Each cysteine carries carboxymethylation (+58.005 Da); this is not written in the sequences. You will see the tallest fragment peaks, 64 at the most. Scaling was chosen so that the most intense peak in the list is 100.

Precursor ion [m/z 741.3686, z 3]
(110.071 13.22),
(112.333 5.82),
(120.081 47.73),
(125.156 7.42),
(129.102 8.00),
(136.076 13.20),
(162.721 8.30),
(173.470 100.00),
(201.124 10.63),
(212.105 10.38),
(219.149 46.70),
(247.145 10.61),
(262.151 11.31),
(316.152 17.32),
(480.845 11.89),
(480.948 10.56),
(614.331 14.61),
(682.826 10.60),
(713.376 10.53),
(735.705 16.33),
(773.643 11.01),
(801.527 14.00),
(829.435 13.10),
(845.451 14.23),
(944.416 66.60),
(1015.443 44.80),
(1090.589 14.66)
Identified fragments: y2 +SR at 262.15, y7 at 801.53, y9 +CQ at 1090.59, y10^2+ +H at 614.33, precursor-NH3^3+ at 735.71, imm H at 110.07, imm F at 120.08
Possible sequences:
1. QEEFFNLSHCQLVTLISR | 0.60

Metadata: The biological source of the sample is Homo sapiens. Recorded for this sample: material: immortalized podocytes, streptavidin pulldown. The protease used was trypsin. Tandem mass spectra were obtained on Orbitrap Fusion.